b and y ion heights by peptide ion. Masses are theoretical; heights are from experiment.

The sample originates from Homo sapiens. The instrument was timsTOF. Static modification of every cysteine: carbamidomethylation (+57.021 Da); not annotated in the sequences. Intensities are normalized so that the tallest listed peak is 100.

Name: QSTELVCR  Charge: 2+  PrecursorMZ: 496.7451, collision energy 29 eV
-----
864.424 : 55 (y7)
818.371 : 47 (b7)
777.392 : 39 (y6)
676.345 : 51 (y5)
658.341 : 51 (b6)
547.302 : 69 (y4)
434.218 : 61 (y3)
335.150 : 100 (y2)
-----

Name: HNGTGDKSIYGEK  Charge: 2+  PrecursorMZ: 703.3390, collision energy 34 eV
-----
1268.612 : 56 (y12)
1154.569 : 78 (y11)
1073.501 : 56 (b10)
996.500 : 67 (y9)
939.478 : 100 (y8)
910.438 : 52 (b9)
797.354 : 42 (b8)
710.322 : 74 (b7)
696.356 : 61 (y6)
609.324 : 65 (y5)
496.240 : 85 (y4)
333.177 : 61 (y3)
-----

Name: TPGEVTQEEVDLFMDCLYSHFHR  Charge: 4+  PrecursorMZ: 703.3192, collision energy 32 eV
-----
1298.611 : 30 (b12)
1234.542 : 32 (y9)
1185.527 : 20 (b11)
1119.515 : 65 (y8)
971.432 : 26 (b9)
959.485 : 24 (y7)
920.419 : 43 (y14²⁺)
870.885 : 73 (y13²⁺)
846.401 : 34 (y6)
842.389 : 24 (b8)
813.371 : 48 (y12²⁺)
756.829 : 100 (y11²⁺)
713.346 : 22 (b7)
683.337 : 39 (y5)
683.295 : 46 (y10²⁺)
617.775 : 81 (y9²⁺)
596.305 : 34 (y4)
585.288 : 40 (b6)
560.261 : 76 (y8²⁺)
484.240 : 38 (b5)
459.246 : 44 (y3)
385.172 : 38 (b4)
312.178 : 60 (y2)
-----

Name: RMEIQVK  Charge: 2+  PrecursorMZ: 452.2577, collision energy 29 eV
-----
757.403 : 18 (b6)
747.407 : 5 (y6)
658.334 : 100 (b5)
616.366 : 6 (y5)
530.276 : 58 (b4)
487.324 : 7 (y4)
417.191 : 27 (b3)
374.240 : 4 (y3)
288.149 : 12 (b2)
246.181 : 7 (y2)
-----

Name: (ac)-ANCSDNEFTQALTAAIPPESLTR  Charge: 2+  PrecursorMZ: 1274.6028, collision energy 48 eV
-----
1636.691 : 42 (b15)
1467.817 : 71 (y14)
1393.569 : 40 (b12)
1339.758 : 42 (y13)
1280.485 : 32 (b11)
1268.721 : 21 (y12)
1209.448 : 63 (b10)
1155.637 : 57 (y11)
1081.389 : 31 (b9)
1054.589 : 38 (y10)
983.552 : 34 (y9)
980.341 : 28 (b8)
912.515 : 47 (y8)
833.273 : 30 (b7)
799.431 : 100 (y7)
704.230 : 59 (b6)
702.378 : 24 (y6)
389.251 : 38 (y3)
-----

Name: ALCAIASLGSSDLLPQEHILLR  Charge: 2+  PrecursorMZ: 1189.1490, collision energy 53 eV
-----
1577.865 : 21 (y14)
1433.811 : 51 (y12)
1372.714 : 29 (b14)
1259.630 : 60 (b13)
1146.546 : 43 (b12)
1005.584 : 41 (y8)
800.433 : 71 (b8)
780.473 : 76 (y6)
600.317 : 45 (b6)
529.280 : 75 (b5)
514.371 : 100 (y4)
416.196 : 96 (b4)
401.287 : 36 (y3)
-----

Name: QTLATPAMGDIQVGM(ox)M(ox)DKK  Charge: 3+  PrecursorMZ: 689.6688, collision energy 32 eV
-----
919.446 : 83 (y17²⁺)
862.904 : 74 (y16²⁺)
827.386 : 44 (y15²⁺)
414.235 : 33 (b4)
343.198 : 100 (b3)
230.114 : 38 (b2)
-----

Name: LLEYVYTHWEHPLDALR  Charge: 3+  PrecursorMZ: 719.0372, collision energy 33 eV
-----
1471.700 : 35 (b11)
1334.642 : 19 (b10)
1273.644 : 16 (y10)
1136.585 : 25 (y9)
1021.510 : 23 (y16²⁺)
1019.520 : 13 (b8)
964.968 : 86 (y15²⁺)
950.505 : 27 (y8)
934.454 : 12 (b15²⁺)
900.447 : 100 (y14²⁺)
882.461 : 25 (b7)
841.422 : 25 (b13²⁺)
821.463 : 12 (y7)
818.915 : 45 (y13²⁺)
781.413 : 28 (b6)
769.381 : 92 (y12²⁺)
736.354 : 36 (b11²⁺)
687.849 : 47 (y11²⁺)
684.404 : 67 (y6)
667.824 : 56 (b10²⁺)
637.325 : 31 (y10²⁺)
618.350 : 45 (b5)
587.351 : 34 (y5)
568.796 : 85 (y9²⁺)
519.281 : 27 (b4)
510.263 : 37 (b8²⁺)
475.756 : 35 (y8²⁺)
474.267 : 30 (y4)
411.235 : 35 (y7²⁺)
359.240 : 21 (y3)
356.218 : 49 (b3)
342.706 : 54 (y6²⁺)
294.179 : 52 (y5²⁺)
227.175 : 30 (b2)
-----

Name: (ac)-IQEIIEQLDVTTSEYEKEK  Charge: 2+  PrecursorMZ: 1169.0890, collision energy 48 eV
-----
1441.706 : 38 (y12)
1223.652 : 34 (b10)
1213.595 : 67 (y10)
1124.583 : 45 (b9)
1114.526 : 53 (y9)
1009.556 : 67 (b8)
912.431 : 43 (y7)
896.472 : 43 (b7)
768.414 : 55 (b6)
639.371 : 100 (b5)
533.293 : 86 (y4)
526.287 : 47 (b4)
413.203 : 38 (b3)
404.250 : 56 (y3)
276.155 : 76 (y2)
-----

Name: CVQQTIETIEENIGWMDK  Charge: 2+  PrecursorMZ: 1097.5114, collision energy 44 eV
-----
1678.799 : 49 (y14)
1577.752 : 40 (y13)
1558.742 : 48 (b13)
1464.667 : 44 (y12)
1445.658 : 63 (b12)
1335.625 : 47 (y11)
1234.577 : 50 (y10)
1202.572 : 34 (b10)
1121.493 : 48 (y9)
1073.530 : 44 (b9)
992.451 : 100 (y8)
960.445 : 59 (b8)
863.408 : 94 (y7)
859.398 : 39 (b7)
749.365 : 46 (y6)
730.355 : 32 (b6)
636.281 : 84 (y5)
617.271 : 66 (b5)
579.260 : 79 (y4)
516.224 : 22 (b4)
393.180 : 98 (y3)
388.165 : 48 (b3)
260.106 : 41 (b2)
-----

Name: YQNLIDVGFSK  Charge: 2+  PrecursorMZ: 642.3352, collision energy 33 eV
-----
1137.557 : 23 (b10)
1120.600 : 27 (y10)
992.541 : 62 (y9)
878.498 : 37 (y8)
846.436 : 24 (b7)
765.414 : 100 (y7)
747.367 : 16 (b6)
652.330 : 27 (y6)
537.303 : 77 (y5)
519.256 : 43 (b4)
438.235 : 57 (y4)
406.172 : 37 (b3)
-----

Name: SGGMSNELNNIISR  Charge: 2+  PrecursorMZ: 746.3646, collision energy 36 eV
-----
1404.690 : 1 (y13)
1347.669 : 2 (y12)
1317.610 : 4 (b13)
1290.647 : 4 (y11)
1230.578 : 3 (b12)
1159.607 : 47 (y10)
1117.494 : 18 (b11)
1072.575 : 13 (y9)
1004.410 : 14 (b10)
958.532 : 42 (y8)
890.367 : 9 (b9)
829.489 : 92 (y7)
776.324 : 9 (b8)
716.405 : 100 (y6)
663.240 : 40 (b7)
602.362 : 38 (y5)
534.198 : 11 (b6)
488.319 : 39 (y4)
420.155 : 25 (b5)
375.235 : 72 (y3)
333.123 : 19 (b4)
262.151 : 44 (y2)
202.082 : 13 (b3)
-----

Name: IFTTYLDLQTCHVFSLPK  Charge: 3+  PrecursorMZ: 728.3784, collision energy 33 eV
-----
1444.725 : 49 (y12)
1329.698 : 51 (y11)
1216.614 : 17 (y10)
1095.572 : 20 (b9)
1088.556 : 56 (y9)
1035.522 : 23 (y17²⁺)
987.508 : 22 (y8)
961.988 : 100 (y16²⁺)
911.464 : 45 (y15²⁺)
870.427 : 12 (b14²⁺)
860.940 : 76 (y14²⁺)
827.477 : 54 (y7)
779.408 : 15 (y13²⁺)
722.866 : 93 (y12²⁺)
690.419 : 33 (y6)
665.353 : 87 (y11²⁺)
626.318 : 31 (b5)
608.811 : 37 (y10²⁺)
591.350 : 25 (y5)
544.781 : 47 (y9²⁺)
444.282 : 25 (y4)
414.242 : 77 (y7²⁺)
362.207 : 38 (b3)
357.250 : 40 (y3)
261.160 : 70 (b2)
244.166 : 42 (y2)
-----

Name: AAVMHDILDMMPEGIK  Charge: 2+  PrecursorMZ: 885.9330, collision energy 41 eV
-----
1624.753 : 25 (b15)
1529.716 : 18 (y13)
1398.676 : 61 (y12)
1261.617 : 27 (y11)
1228.552 : 41 (b11)
1146.590 : 52 (y10)
1097.512 : 28 (b10)
1033.506 : 46 (y9)
966.471 : 100 (b9)
920.422 : 62 (y8)
851.444 : 34 (b8)
805.395 : 77 (y7)
738.360 : 29 (b7)
674.354 : 72 (y6)
625.276 : 38 (b6)
543.314 : 41 (y5)
510.249 : 31 (b5)
317.218 : 21 (y3)
242.150 : 85 (b3)
-----